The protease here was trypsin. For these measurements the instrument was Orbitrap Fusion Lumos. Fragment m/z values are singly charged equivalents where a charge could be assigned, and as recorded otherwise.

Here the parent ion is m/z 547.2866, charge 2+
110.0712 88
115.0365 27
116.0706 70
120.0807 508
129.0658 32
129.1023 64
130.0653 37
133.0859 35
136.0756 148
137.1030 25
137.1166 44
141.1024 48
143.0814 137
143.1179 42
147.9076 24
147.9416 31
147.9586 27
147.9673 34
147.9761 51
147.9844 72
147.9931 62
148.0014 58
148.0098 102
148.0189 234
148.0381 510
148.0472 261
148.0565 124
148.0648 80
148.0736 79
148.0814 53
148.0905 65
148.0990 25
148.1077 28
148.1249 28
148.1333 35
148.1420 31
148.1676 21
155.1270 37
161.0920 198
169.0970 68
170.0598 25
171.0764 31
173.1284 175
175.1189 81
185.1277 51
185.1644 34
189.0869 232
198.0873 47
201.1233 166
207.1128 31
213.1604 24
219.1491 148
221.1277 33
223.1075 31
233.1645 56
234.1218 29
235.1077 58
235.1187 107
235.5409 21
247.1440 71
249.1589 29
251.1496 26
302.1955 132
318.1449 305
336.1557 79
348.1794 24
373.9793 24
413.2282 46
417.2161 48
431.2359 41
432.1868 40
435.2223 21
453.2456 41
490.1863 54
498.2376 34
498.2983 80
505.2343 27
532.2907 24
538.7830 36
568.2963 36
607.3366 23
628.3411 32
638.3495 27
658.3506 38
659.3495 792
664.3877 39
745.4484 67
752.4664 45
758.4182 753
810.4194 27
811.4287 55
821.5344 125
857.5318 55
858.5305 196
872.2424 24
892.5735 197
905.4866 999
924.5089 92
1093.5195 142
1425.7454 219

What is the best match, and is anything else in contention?
* STFVLDEFK(+8.01) (near certain)

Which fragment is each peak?
imm(F) 120.0807 | y1-H2O 137.1166 | y1 155.1270 | a2 161.0920 | b2-H2O 171.0764 | internal VL-CO 185.1644 | b2 189.0869 | internal VL 213.1604 | internal FV-CO 219.1491 | internal FV 247.1440 | y2 302.1955 | b3-H2O 318.1449 | b3 336.1557 | y3-H2O 413.2282 | b4-H2O 417.2161 | y3 431.2359 | b4 435.2223 | y7(2+) 453.2456 | y5 659.3495 | y6 758.4182 | y7 905.4866

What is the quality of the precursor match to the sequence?
By calculation the m/z is 547.2864, which means an error of +0.3 ppm.

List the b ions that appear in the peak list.
b2, b3 and b4.

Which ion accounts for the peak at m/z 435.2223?
m/z 435.2223 is labelled b4, which refers to the first 4 residues (STFV), charge 1+.

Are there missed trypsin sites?
Missed cleavages: none.